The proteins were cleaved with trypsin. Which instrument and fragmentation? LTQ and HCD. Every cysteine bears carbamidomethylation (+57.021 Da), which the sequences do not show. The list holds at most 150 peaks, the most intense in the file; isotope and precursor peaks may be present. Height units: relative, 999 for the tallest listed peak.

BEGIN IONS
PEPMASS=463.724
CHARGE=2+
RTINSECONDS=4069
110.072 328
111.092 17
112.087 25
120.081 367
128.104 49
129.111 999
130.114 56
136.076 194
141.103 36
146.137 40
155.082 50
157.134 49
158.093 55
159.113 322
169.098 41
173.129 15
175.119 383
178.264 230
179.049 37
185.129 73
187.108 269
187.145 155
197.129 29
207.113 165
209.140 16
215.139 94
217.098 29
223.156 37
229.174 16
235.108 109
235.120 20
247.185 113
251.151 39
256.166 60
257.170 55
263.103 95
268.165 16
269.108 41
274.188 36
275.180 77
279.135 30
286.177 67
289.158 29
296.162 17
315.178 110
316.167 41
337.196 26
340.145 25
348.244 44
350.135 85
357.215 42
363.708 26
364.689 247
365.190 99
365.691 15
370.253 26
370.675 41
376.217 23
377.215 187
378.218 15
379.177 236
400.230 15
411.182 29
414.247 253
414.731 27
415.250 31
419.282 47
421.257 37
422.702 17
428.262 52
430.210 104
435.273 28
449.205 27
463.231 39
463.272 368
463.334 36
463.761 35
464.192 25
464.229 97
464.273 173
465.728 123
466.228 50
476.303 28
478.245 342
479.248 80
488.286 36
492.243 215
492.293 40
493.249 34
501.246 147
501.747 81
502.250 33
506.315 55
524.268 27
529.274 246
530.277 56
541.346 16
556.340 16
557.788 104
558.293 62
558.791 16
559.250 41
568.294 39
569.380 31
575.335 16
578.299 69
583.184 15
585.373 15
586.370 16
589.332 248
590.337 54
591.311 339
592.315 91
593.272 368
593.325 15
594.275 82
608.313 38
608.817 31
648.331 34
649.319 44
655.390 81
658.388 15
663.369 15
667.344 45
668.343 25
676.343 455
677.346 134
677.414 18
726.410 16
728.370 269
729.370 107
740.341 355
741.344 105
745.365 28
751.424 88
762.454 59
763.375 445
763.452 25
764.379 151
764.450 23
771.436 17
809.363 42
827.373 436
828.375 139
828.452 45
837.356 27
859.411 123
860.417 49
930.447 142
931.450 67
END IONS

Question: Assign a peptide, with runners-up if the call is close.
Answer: VSFDVGM[Oxidation]R
Chance of being right: 99%
Runners-up: -

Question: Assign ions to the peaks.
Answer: immonium R-NH3 at 112.09; immonium F at 120.08; y1-NH3 at 158.09; a2 at 159.11; b2-H2O at 169.10; y1 at 175.12; b2 at 187.11; y3-CH4SO at 315.18; b3-H2O at 316.17; int(SFD) at 350.14; y6++ at 370.68; y3 at 379.18; y4-CH4SO at 414.25; y4-CH4SO iso1 at 415.25; b4 at 449.21; y4 at 478.25; y4 iso1 at 479.25; y5-CH4SO at 529.27; y5-CH4SO iso1 at 530.28; y5 at 593.27; y5 iso1 at 594.28; y6-CH4SO at 676.34; y6-CH4SO iso1 at 677.35; y6 at 740.34; y6 iso1 at 741.34; y7-CH4SO at 763.38; y7-CH4SO iso1 at 764.38; y7-H2O at 809.36; y7 at 827.37; y7 iso1 at 828.38

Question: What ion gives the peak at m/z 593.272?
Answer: The ion y5 accounts for m/z 593.272: the last 5 residues (DVGMR), charge 1+.

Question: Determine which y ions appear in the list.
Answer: y1, y3, y4, y5, y6 and y7.

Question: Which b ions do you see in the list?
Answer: b2 and b4.

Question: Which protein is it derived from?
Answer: Ornithine carbamoyltransferase (argF, Q2KCV0), residues 58 to 65.